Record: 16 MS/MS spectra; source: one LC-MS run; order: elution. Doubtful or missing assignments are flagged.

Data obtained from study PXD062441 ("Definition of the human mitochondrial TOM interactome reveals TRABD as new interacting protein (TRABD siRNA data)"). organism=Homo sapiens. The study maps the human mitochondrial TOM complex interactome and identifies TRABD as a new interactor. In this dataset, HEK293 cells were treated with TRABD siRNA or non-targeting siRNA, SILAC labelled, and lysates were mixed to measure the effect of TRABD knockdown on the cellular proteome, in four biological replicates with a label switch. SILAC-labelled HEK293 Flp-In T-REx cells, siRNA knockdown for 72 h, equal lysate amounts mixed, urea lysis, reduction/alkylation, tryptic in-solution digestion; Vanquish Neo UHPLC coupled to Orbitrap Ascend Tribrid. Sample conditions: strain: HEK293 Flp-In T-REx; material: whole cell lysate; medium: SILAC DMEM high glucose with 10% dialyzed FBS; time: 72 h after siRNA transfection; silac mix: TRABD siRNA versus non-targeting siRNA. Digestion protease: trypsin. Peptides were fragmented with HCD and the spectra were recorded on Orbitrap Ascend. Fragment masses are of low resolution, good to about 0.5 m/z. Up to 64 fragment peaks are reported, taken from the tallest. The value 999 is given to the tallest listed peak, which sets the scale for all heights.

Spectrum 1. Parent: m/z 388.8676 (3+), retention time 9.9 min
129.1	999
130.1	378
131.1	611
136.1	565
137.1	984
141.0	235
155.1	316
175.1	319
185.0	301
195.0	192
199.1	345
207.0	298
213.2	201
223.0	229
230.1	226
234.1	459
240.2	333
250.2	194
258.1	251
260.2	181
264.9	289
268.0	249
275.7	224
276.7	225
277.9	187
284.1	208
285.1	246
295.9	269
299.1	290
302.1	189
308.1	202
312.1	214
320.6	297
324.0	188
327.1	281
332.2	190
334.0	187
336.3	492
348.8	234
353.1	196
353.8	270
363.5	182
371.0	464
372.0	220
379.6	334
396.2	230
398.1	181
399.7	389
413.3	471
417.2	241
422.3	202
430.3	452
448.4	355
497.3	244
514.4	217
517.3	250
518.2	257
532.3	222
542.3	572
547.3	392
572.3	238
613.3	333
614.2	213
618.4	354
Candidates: {"K(+8.01)EQMNEELK(+8.01)": "30%"}
Annotation:
y1-18: 137.1
y1: 155.1
y2-18: 250.2

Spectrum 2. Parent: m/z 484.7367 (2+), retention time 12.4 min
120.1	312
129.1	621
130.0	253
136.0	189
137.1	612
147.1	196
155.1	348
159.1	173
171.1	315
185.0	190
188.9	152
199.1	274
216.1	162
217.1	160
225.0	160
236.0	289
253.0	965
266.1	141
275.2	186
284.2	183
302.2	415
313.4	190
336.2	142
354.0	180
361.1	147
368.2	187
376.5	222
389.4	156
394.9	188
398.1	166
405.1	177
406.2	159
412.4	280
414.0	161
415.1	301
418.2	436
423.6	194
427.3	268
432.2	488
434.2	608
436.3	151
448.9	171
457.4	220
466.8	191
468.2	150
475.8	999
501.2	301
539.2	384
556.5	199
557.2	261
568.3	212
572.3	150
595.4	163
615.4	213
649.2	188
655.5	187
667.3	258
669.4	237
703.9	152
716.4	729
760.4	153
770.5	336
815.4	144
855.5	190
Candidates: {"DHTNAQFK(+8.01)": "99%"}
Formula: C35[13C]6H61N11[15N]2O14; Calculated mass: 967.4603 Da; Order taken from the database: none
Annotation:
Imm-F: 120.1
y1-18: 137.1
y1: 155.1
a2: 225.0
b2: 253.0
y2-18: 284.2
y2: 302.2
b3-18: 336.2
b3: 354.0
y7^2: 427.3
b4: 468.2
precursor-18^2: 475.8
y4: 501.2
b5: 539.2
y5: 615.4
b6-18: 649.2
b6: 667.3
y6: 716.4

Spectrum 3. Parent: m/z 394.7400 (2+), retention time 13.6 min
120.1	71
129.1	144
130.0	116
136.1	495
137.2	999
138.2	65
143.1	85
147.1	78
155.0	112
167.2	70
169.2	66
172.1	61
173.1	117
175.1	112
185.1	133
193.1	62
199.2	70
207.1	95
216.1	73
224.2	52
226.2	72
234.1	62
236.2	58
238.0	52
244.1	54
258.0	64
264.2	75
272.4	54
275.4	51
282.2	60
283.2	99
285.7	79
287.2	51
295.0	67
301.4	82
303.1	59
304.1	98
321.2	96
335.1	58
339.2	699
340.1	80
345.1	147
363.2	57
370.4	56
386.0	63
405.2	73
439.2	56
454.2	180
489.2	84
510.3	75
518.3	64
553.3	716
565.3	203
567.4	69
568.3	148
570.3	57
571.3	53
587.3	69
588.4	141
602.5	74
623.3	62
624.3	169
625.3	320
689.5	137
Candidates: {"VK(+8.01)VDGPR(+10.01)": "99%"}
Formula: C21[13C]12H59N5[15N]6O10; Calculated mass: 787.4671 Da; Order taken from the database: none
Annotation:
y1-18: 167.2
y1: 185.1
b2: 236.2
y2-18: 264.2
y2: 282.2
y3-18: 321.2
y3: 339.2
y6^2: 345.1
y4: 454.2
b5-18: 489.2
y5: 553.3
b6-17: 587.3
y6: 689.5

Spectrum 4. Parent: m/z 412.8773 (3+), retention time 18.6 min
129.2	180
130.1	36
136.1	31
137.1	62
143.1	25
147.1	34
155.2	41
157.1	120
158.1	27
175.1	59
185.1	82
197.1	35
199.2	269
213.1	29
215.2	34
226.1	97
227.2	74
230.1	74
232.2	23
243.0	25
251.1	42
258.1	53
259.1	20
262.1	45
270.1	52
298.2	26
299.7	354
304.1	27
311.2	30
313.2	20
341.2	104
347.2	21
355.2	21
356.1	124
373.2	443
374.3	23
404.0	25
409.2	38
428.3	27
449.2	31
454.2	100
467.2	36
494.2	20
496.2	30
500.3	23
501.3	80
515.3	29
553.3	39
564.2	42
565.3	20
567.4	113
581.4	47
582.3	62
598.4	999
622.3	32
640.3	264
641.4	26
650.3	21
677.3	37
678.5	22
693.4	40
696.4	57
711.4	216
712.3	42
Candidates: {"GR(+10.01)SAEAGPAGSTR(+10.01)": "99%"}
Formula: C35[13C]12H81N11[15N]8O19; Calculated mass: 1235.6121 Da; Order taken from the database: G1-A4, E5-A6, A9-G10, S11-T12
Annotation:
y1: 185.1
y6^2: 299.7
y3-17: 356.1
y3: 373.2
y3+i: 374.3
y9^2: 428.3
y5: 501.3
b6: 582.3
y6: 598.4

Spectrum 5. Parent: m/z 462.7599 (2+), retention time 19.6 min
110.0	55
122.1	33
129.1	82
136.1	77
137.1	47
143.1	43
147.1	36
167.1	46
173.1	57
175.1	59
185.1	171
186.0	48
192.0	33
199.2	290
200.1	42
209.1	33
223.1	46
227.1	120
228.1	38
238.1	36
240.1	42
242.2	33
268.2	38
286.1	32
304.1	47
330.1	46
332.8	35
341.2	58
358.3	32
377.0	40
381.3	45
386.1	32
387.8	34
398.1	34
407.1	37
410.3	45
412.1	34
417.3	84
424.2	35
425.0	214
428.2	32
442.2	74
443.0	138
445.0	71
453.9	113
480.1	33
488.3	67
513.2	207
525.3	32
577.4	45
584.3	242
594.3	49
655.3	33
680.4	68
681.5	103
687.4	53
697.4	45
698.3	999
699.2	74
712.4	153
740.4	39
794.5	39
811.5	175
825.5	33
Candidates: {"LLNAAQER(+10.01)": "99%"}
Formula: C32[13C]6H67N9[15N]4O13; Calculated mass: 923.5064 Da; Order taken from the database: Q6-E7
Annotation:
y1-18: 167.1
y1: 185.1
a2: 199.2
b2-18: 209.1
b2: 227.1
b3: 341.2
b4: 412.1
y3-18: 424.2
y3: 442.2
precursor-18^2: 453.9
y4: 513.2
y5: 584.3
b6-17: 594.3
y6-18: 680.4
y6: 698.3
y6+i: 699.2
a7: 712.4
b7: 740.4
y7: 811.5

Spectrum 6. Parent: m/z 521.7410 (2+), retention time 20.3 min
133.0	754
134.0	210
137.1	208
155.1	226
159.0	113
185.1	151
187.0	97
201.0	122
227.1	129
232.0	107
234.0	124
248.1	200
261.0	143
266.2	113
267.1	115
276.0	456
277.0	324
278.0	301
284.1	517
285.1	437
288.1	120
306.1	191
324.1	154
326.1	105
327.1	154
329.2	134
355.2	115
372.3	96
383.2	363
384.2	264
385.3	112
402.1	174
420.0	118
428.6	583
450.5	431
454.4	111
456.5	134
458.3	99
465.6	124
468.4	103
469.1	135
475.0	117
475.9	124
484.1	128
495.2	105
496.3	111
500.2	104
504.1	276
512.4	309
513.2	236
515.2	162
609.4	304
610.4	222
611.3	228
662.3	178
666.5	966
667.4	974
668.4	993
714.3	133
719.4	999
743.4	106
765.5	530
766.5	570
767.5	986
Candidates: {"GEHGFIGC(+57.02)R(+10.01)": "99%"}
Formula: C37[13C]6H65N11[15N]4O13S; Calculated mass: 1041.4690 Da; Order taken from the database: G1-E2, G7-C8
Annotation:
a2: 159.0
y1: 185.1
b2: 187.0
b3-18: 306.1
b3: 324.1
y2-18: 327.1
y3: 402.1
y7^2: 428.6
y4: 515.2
y5: 662.3
y6: 719.4

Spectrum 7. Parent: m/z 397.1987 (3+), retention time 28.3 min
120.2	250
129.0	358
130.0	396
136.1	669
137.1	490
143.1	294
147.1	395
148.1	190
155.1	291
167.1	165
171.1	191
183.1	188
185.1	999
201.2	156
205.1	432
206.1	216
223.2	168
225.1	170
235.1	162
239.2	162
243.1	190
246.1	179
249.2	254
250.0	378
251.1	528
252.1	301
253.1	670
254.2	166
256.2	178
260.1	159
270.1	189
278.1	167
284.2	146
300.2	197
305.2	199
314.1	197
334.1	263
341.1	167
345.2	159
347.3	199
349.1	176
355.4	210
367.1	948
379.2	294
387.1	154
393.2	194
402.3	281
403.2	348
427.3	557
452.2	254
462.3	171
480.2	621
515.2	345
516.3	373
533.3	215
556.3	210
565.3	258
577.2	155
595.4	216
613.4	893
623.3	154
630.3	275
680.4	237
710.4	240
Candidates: {"DHNIPGELER(+10.01)": "99%"}
Formula: C43[13C]6H78N12[15N]4O18; Calculated mass: 1188.5763 Da; Order taken from the database: D1-H2
Annotation:
y1-18: 167.1
y1: 185.1
a2: 225.1
b2-18: 235.1
b2: 253.1
y2: 314.1
b3: 367.1
y3: 427.3
a4: 452.2
b4: 480.2
y4: 556.3
b5: 577.2
y5: 613.4
y6: 710.4

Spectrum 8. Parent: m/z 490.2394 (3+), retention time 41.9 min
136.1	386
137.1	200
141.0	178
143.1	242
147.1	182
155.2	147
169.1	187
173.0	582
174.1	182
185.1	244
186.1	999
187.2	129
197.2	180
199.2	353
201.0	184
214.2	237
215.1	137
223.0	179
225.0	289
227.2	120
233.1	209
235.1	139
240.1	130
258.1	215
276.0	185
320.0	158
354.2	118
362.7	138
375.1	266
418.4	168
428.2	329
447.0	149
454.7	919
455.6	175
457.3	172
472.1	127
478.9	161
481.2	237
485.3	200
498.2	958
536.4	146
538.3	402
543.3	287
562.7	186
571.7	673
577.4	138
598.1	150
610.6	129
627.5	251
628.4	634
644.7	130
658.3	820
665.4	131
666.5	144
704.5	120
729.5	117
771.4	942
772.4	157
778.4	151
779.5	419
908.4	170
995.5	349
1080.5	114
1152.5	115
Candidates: {"NVLFSHLDDNER(+10.01)": "99%"}
Formula: C56[13C]6H95N15[15N]4O22; Calculated mass: 1467.6982 Da; Order taken from the database: N1-V2, N10-E11
Annotation:
y1: 185.1
a2: 186.1
b2: 214.2
y3: 428.2
y7^2: 454.7
b4-17: 457.3
y8^2: 498.2
y4: 543.3
y9^2: 571.7
y10^2: 628.4
y5: 658.3
y6: 771.4
y6+i: 772.4
y7: 908.4
y8: 995.5

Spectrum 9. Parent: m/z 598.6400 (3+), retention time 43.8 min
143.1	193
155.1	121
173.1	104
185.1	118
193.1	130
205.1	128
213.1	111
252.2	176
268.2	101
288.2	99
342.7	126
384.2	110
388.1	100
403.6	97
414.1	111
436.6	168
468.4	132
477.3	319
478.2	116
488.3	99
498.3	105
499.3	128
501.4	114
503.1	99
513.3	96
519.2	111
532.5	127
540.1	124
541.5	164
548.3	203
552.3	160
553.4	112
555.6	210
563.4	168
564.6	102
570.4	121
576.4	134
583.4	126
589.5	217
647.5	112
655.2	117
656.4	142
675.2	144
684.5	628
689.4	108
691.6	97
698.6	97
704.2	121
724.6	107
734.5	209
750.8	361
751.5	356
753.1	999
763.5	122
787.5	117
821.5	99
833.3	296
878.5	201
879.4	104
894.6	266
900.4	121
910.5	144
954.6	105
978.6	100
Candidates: {"(+57.02)-YGAHNYHPLPVALER": "65%", "YGAH(+57.02)NYHPLPVALER": "20%"}
Same sequence; the site is what is uncertain.
Annotation (best match):
a1: 193.1
y4: 488.3
b8^2: 499.3
y11^2: 655.2
y6: 684.5
b12^2: 689.4
b6: 763.5
y14^2: 787.5
y8: 894.6
b7: 900.4

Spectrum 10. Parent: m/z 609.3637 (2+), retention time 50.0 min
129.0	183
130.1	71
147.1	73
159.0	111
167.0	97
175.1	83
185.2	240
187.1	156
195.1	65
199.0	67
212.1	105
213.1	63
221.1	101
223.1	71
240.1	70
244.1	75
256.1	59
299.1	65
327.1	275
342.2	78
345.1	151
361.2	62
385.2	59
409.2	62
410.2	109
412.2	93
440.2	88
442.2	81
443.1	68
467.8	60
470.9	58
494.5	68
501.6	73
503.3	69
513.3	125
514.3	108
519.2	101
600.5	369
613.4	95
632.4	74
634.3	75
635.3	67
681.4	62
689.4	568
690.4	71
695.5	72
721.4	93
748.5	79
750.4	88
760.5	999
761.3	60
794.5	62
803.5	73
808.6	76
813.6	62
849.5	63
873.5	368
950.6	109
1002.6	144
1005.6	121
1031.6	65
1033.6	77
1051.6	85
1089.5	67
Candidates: {"R(+10.01)QDLLNVLAR(+10.01)": "70%"}
Annotation:
y1-18: 167.0
y1: 185.2
y2: 256.1
b3: 410.2
precursor-18^2: 600.5
y6: 695.5
b6: 750.4
y7: 808.6
b7: 849.5
a9: 1005.6
y9: 1051.6

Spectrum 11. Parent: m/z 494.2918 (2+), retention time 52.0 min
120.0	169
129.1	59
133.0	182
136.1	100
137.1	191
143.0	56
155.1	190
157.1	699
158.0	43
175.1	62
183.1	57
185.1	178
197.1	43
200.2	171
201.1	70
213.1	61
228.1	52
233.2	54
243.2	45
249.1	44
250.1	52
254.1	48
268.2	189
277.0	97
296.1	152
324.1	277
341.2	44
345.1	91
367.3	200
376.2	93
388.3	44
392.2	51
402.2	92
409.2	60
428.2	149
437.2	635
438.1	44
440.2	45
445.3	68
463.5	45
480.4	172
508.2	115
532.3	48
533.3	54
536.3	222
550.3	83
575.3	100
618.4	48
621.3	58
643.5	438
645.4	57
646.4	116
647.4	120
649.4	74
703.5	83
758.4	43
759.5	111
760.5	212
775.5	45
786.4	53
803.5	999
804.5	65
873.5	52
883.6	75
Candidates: {"ALC(+57.02)YLVLK(+8.01)": "99%"}
Formula: C40[13C]6H78N8[15N]2O11S; Calculated mass: 986.5714 Da; Order taken from the database: A1-L2
Annotation:
Imm-Y: 136.1
y1-18: 137.1
y1: 155.1
a2: 157.1
b2: 185.1
y2-18: 250.1
y2: 268.2
b3: 345.1
y3: 367.3
y6^2: 402.2
y4: 480.4
b4: 508.2
b5: 621.3
y5: 643.5
y6-17: 786.4
y6: 803.5
y6+i: 804.5

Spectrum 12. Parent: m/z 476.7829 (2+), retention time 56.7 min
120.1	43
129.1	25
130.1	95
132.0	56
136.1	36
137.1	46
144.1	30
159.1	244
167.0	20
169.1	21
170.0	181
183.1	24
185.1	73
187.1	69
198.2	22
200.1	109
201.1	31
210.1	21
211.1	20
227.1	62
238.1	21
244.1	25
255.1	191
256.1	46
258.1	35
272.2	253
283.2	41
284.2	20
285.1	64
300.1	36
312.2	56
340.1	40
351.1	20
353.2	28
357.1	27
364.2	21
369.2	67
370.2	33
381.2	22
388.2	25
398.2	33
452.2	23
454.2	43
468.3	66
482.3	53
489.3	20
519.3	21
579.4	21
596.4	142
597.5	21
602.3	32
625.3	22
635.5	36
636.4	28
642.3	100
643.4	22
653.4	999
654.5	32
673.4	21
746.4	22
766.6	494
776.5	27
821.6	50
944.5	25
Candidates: {"WLGNLLAR(+10.01)": "99%"}
Formula: C38[13C]6H71N9[15N]4O10; Calculated mass: 951.5530 Da; Order taken from the database: none
Annotation:
y1-18: 167.0
y1: 185.1
y2-18: 238.1
y2: 256.1
a2: 272.2
b2: 300.1
b3: 357.1
y3: 369.2
b4-17: 454.2
y4: 482.3
y5-17: 579.4
y5: 596.4
y5+i: 597.5
y6: 653.4
y6+i: 654.5
y7: 766.6

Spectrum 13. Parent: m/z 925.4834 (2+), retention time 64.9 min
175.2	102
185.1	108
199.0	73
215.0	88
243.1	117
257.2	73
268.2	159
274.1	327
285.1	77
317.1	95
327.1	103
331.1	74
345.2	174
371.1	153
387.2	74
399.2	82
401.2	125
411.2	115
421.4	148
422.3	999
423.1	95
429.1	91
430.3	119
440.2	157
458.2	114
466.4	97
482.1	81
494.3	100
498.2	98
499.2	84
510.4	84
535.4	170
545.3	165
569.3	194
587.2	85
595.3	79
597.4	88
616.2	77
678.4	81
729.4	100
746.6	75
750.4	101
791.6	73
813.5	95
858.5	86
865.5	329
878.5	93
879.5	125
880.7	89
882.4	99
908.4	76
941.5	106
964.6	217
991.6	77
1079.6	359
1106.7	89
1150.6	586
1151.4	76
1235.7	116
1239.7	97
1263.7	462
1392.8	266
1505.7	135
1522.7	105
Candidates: {"SEGALELADVSNELPGLK(+8.01)": "99%"}
Formula: C73[13C]6H132N18[15N]2O30; Calculated mass: 1848.9560 Da; Order taken from the database: S1-G3, S11-E13, P15-G16, L17-K18
Annotation:
b2-18: 199.0
y2: 268.2
b3: 274.1
a4: 317.1
b4-18: 327.1
b4: 345.2
y4: 422.3
y4+i: 423.1
a5: 430.3
b5-18: 440.2
b5: 458.2
y5: 535.4
b6-18: 569.3
b6: 587.2
y8: 865.5
y9: 964.6
y10: 1079.6
y11: 1150.6
y12: 1263.7
y13: 1392.8
y14: 1505.7

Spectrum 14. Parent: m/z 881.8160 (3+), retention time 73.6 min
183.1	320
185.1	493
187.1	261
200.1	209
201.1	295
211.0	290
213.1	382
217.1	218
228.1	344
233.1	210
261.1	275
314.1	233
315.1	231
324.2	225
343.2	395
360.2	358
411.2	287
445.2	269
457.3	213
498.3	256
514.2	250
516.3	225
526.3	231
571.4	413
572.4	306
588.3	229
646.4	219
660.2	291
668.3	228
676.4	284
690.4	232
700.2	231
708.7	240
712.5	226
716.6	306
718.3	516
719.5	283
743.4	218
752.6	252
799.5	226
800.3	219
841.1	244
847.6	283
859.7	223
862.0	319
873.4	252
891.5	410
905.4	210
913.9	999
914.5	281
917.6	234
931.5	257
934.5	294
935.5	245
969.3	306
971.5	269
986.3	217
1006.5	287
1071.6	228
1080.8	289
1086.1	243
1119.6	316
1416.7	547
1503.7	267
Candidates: {"IVFLDTQPILSPSILDHLINNDR(+10.01)": "99%"}
Formula: C113[13C]6H193N27[15N]4O36; Calculated mass: 2642.4307 Da; Order taken from the database: I1-V2, T6-Q7, P8-L10, S13-I14, H17-D22
Annotation:
y1: 185.1
b2: 213.1
b3: 360.2
b5: 588.3
y11^2: 660.2
y13-18^2: 743.4
y13^2: 752.6
b7-18: 799.5
y7-18: 873.4
y7: 891.5
y16^2: 913.9
y8: 1006.5
y19^2: 1086.1
y9: 1119.6
y12: 1416.7
y13: 1503.7

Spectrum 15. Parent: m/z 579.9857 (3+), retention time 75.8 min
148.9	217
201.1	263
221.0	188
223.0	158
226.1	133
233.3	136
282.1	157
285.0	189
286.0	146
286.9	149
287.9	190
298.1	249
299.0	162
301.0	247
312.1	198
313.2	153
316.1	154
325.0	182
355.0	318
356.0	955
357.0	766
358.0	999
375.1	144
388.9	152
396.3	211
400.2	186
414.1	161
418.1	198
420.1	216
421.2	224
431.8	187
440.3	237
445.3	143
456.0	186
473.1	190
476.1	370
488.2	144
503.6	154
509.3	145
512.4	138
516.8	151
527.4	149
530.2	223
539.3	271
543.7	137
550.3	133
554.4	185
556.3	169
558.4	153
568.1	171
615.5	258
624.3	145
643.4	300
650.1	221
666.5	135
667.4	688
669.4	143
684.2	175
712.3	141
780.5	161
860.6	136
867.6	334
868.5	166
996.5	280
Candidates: {"AAIGC(+57.02)GIVESILNWVK(+8.01)": "99%"}
Formula: C72[13C]6H128N18[15N]2O22S; Calculated mass: 1736.9375 Da; Order taken from the database: A1-C5, W14-K16
Annotation:
y3: 440.3
b5: 473.1
b6: 530.2
y4: 554.4
b7: 643.4
b13^2: 650.1
y5: 667.4
y6: 780.5
y7: 867.6
y7+i: 868.5
y8: 996.5

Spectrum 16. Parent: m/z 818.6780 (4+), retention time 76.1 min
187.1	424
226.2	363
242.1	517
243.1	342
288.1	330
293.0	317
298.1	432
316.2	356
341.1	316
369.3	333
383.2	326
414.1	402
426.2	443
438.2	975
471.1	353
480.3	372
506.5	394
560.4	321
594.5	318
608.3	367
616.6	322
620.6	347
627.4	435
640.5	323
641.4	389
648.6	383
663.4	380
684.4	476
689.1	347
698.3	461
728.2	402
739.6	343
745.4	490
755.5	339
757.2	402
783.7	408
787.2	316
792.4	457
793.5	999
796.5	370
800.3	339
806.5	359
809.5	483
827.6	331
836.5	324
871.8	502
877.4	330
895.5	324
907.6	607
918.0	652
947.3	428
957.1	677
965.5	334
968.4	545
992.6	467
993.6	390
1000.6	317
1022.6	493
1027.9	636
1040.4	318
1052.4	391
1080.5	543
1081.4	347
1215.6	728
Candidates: {"ASLDR(+10.01)PFTNLESAFYSIVGLSSLGAQVPDAK(+8.01)": "90%"}
Formula: C134[13C]12H229N31[15N]6O47; Calculated mass: 3270.6891 Da; Order taken from the database: A1-G19, S21-L23, G24-V27, A30-K31
Annotation:
y2: 226.2
y3: 341.1
y4: 438.2
y8: 793.5
b19^2: 1040.4
y11: 1080.5
y11+i: 1081.4